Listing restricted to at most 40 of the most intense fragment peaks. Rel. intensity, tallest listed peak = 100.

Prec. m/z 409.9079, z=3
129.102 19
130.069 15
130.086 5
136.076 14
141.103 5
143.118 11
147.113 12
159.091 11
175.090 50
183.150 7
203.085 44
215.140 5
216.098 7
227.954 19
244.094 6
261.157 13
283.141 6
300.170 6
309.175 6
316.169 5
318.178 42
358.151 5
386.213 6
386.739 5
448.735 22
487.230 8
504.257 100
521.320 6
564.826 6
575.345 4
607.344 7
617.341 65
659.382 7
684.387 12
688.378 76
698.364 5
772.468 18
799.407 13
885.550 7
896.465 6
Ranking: {"VNEILNRLEK": 0.90}
Modifications: none | Chemical formula: C53H94N16O17 | Calculated mass: 1226.6983 Da | Error: +2.9 ppm | Order taken from the database: N2-E3, N6-E9
Annotated peaks:
129.102 19 y1-H2O+
130.069 15 y2-NH3++
130.086 5 y1-NH3+
136.076 14 ?
141.103 5 ?
143.118 11 ?
147.113 12 y1+
159.091 11 ?
175.090 50 ?
183.150 7 ?
203.085 44 ?
215.140 5 ?
216.098 7 ?
227.954 19 ?
244.094 6 ?
261.157 13 ?
283.141 6 ?
300.170 6 ?
309.175 6 ?
316.169 5 ?
318.178 42 ?
358.151 5 ?
386.213 6 ?
386.739 5 y6++
448.735 22 ?
487.230 8 ?
504.257 100 ?
521.320 6 ?
564.826 6 y9++
575.345 4 ?
607.344 7 ?
617.341 65 ?
659.382 7 y5+
684.387 12 ?
688.378 76 ?
698.364 5 ?
772.468 18 y6+
799.407 13 ?
885.550 7 y7+
896.465 6 ?
Likely co-fragmented peptide: MAIWGNK, charge 2, m/z 410.21; its peaks: 203.085 -> b2+, 261.157 -> y2+, 316.169 -> b3+, 318.178 -> y3+, 504.257 -> y4+, 617.341 -> y5+, 688.378 -> y6+

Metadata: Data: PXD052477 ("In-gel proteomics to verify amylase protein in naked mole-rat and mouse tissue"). The study covers Mus musculus and Heterocephalus glaber. Sample details: extract: in-gel tryptic digest. The peptides come from proteins digested with trypsin. Instrument: Orbitrap Exploris 480; fragmentation: HCD.